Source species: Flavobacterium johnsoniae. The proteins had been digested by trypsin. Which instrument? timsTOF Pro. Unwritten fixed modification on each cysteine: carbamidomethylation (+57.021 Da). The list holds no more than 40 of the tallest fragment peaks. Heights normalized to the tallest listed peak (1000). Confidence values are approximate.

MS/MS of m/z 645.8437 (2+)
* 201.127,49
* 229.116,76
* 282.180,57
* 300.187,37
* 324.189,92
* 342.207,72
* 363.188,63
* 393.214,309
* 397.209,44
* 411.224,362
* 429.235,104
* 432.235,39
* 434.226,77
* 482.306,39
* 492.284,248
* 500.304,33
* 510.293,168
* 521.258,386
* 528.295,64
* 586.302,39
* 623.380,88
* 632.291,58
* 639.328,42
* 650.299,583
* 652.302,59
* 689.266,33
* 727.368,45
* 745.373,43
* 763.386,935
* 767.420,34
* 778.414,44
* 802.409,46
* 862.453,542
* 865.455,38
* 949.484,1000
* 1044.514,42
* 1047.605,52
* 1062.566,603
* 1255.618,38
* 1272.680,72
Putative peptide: EVLSVLESATDK - 99%
Elemental formula: C55H95N13O22 | Calculated monoisotopic mass: 1289.6715 Da | Precursor error: +1.1 ppm | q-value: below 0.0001 | Observed mass: 1289.673 Da | Stretches of unproven order: E1-V2, T10-K12
Identified fragments: y3 = 363.19, y4 = 434.23, y5 = 521.26, y6 = 650.30, y7 = 763.39, y8 = 862.45, y9 = 949.48, y10 = 1062.57, b2 = 229.12, b3 = 342.21, b4 = 429.24, y6-18 = 632.29, y7-18 = 745.37, b3-18 = 324.19, b4-18 = 411.22, b5-18 = 510.29, b6-18 = 623.38, a2 = 201.13